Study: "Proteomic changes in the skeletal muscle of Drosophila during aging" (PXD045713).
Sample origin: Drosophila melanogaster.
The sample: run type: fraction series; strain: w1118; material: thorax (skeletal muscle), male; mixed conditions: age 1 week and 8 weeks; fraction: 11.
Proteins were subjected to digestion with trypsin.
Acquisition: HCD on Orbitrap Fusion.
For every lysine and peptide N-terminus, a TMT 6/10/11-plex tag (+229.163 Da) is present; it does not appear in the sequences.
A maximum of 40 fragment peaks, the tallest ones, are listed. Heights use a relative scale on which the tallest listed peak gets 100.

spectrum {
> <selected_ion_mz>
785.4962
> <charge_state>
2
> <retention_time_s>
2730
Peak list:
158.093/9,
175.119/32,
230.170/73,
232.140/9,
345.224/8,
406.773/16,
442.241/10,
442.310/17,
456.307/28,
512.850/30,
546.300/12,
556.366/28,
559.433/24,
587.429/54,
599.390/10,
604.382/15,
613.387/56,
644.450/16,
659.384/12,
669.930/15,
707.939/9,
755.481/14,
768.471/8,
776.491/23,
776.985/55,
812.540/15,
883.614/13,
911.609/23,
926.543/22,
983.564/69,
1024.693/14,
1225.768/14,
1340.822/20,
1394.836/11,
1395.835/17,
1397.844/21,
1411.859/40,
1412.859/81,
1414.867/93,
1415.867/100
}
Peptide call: KGPAVLSNLGR, 99%
PTMs: only the fixed ones
Molecular formula: C64[13C]8H126N18[15N]2O18
Monoisotopic mass: 1568.9768 Da
Precursor error: +0.7 ppm
Intensity explained: 60%
Order not fixed by the main ion series: P3-A4
Assigned peaks:
y1-NH3: 158.093
y1: 175.119
intact tag: 230.170
y2: 232.140
y3: 345.224
y4-NH3: 442.241
b5++: 456.307
b6++: 512.850
y5: 546.300
b7++: 556.366
a1: 559.433
b1: 587.429
b8-H2O++: 604.382
b8++: 613.387
b2: 644.450
y6: 659.384
b9++: 669.930
parent-H2O++: 776.491
parent-NH3++: 776.985
b4: 812.540
a5: 883.614
b5: 911.609
y9: 926.543
y10: 983.564
b6: 1024.693
b8: 1225.768